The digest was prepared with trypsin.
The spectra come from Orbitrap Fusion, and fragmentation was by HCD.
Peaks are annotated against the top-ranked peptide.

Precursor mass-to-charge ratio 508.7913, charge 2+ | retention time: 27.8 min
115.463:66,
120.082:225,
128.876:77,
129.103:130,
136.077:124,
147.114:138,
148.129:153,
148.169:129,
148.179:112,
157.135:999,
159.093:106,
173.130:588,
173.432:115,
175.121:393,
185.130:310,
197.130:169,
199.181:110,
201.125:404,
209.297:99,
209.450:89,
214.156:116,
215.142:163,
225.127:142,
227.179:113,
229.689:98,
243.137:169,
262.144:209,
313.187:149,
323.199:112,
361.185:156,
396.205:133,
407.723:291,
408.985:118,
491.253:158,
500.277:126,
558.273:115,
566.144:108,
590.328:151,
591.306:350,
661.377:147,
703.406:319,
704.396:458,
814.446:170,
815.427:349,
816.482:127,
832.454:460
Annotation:
147.114  y1 +K
262.144  y2 +D
591.306  y5 +SLE
704.396  y6 +L
832.454  y7 +Q
185.130  b2 +AI
313.187  b3 +Q
129.103  y1-18
814.446  y7-18
815.427  y7-17
407.723  y7-18^2
157.135  a2
500.277  precursor-17^2
173.130  internal LS-28
201.125  internal LS
215.142  internal LE-28
225.127  internal LE-18
243.137  internal LE
Top candidate: AIQLSLEDK, probability 0.99
Molecular formula: C44H77N11O16 | Monoisotopic mass: 1015.5550 Da | Matched intensity: 59%